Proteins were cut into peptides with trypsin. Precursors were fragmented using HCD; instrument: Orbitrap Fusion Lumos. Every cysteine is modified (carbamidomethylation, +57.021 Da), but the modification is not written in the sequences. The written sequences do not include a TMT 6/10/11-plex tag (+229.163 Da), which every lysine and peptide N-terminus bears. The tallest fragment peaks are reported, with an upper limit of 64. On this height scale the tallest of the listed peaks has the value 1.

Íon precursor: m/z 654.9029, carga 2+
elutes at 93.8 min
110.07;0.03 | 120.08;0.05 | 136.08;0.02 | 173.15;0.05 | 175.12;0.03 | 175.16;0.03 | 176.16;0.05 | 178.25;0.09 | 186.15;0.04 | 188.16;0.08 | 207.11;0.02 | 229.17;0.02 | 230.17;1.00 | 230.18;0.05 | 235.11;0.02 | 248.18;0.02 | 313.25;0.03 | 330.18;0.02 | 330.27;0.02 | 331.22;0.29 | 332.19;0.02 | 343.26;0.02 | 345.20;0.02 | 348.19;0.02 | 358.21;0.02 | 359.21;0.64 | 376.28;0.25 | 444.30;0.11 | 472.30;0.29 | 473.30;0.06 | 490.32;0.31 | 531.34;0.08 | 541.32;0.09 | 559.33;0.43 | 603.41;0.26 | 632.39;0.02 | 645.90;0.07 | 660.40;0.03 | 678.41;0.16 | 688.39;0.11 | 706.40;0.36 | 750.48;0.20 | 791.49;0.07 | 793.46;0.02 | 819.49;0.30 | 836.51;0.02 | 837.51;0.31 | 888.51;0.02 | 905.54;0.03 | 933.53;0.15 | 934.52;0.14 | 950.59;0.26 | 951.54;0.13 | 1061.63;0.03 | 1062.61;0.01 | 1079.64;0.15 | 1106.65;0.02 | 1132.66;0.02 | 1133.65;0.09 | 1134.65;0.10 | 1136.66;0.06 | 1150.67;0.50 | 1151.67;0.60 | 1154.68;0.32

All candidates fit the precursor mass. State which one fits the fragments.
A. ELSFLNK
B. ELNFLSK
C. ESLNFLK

ELSFLNK, candidate A. Match counts for b and y ions: 12 for A, 6 for B and 6 for C.

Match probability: 99%
Identified fragments: 376.28 = y(1); 490.32 = y(2); 603.41 = y(3); 750.48 = y(4); 837.51 = y(5); 950.59 = y(6); 359.21 = b(1); 472.30 = b(2); 559.33 = b(3); 706.40 = b(4); 819.49 = b(5); 933.53 = b(6); 473.30 = y(2)-17; 541.32 = b(3)-18; 688.39 = b(4)-18; 331.22 = a(1); 444.30 = a(2); 531.34 = a(3); 678.41 = a(4); 791.49 = a(5); 905.54 = a(6); 645.90 = precursor-18^2+; 207.11 = int. SF-28; 235.11 = int. SF; 330.18 = int. LSF-18; 348.19 = int. LSF; 120.08 = Imm-F; 230.17 = whole tag